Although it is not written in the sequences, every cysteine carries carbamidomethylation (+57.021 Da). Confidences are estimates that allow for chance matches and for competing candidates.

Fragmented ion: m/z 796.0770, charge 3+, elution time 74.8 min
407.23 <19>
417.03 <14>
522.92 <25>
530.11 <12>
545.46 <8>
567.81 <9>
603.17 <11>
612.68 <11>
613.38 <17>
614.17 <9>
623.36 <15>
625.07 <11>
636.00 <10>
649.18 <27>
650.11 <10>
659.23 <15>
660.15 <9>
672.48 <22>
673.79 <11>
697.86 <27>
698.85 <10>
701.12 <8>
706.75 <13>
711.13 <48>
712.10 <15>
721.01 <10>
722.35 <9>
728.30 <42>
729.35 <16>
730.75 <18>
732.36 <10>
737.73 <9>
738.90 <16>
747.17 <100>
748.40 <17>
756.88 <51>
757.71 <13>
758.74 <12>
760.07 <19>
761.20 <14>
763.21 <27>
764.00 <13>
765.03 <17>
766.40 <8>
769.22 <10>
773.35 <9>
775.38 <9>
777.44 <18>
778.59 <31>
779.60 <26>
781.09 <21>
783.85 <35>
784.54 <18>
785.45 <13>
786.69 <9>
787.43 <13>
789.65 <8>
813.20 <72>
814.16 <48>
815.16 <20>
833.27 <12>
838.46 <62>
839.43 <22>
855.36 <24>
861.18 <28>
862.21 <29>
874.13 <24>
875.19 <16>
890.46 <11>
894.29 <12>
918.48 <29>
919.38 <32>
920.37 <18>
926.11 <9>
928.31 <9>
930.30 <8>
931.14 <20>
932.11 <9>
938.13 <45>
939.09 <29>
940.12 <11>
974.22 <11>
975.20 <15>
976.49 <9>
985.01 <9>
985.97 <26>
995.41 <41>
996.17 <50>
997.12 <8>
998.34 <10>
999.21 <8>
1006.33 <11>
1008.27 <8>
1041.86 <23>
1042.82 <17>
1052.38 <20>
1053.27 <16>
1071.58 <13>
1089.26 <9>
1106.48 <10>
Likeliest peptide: GPQNPINLNWYYLPIAYHGR
Confidence: 90%
Explained intensity: 12%
Cleavages seen: 6 of 19
What each peak is: 545.46 = y9²⁺; 567.81 = b10²⁺; 603.17 = y5; 778.59 = b13-H2O²⁺; 787.43 = b13²⁺; 813.20 = y7; 814.16 = y7+i; 890.46 = y14²⁺; 995.41 = y16²⁺

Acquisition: Proteolysis: trypsin. These are CID spectra. Expect fragment mass errors of up to 0.5 m/z.